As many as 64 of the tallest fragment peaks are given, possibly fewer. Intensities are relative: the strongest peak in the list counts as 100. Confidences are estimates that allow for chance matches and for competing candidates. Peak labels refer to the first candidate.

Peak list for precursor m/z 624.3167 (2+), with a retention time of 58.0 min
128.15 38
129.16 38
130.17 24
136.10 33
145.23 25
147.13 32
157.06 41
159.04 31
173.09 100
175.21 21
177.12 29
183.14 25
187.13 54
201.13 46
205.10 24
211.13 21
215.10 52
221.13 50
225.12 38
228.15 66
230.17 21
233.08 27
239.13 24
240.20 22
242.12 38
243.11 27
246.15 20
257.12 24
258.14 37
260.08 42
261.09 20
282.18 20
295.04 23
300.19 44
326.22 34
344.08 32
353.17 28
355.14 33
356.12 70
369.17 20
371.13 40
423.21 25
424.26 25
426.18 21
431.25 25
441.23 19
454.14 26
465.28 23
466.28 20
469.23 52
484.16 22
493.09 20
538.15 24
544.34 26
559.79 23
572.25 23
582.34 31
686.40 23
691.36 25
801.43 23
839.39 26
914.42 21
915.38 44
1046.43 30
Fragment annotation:
- y(2), 177.12
- y(5), 538.15
- b(2), 228.15
- b(3), 356.12
- b(4), 469.23
- b(5), 582.34
- b(7), 839.39
- b(2)-NH3, 211.13
- a(4), 441.23
Peptide call: VQQLLQEMTAS (confidence 90%)
PTMs: none
Calculated mass: 1246.6227 Da
Mass error: -3.1 ppm
Intensity explained: 17%
Bond coverage: 7 of 10
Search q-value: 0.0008
Source protein: Interleukin-1 receptor-associated kinase 4 (IRAK4, Q9NWZ3)

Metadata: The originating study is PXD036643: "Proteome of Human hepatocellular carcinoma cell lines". The specimen is from Homo sapiens. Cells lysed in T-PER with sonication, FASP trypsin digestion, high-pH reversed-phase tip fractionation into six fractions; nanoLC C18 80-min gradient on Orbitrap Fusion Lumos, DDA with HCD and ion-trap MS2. Sample details: run type: fraction series; strain: HCCLM3; material: cultured cells; health: hepatocellular carcinoma; medium: DMEM with 10% fetal bovine serum; extract: whole-cell lysate tryptic peptides, high-pH reversed-phase fractionated; fraction: 4. Proteolysis was carried out with trypsin. The method of fragmentation was HCD. Fragment tolerance: 0.5 m/z.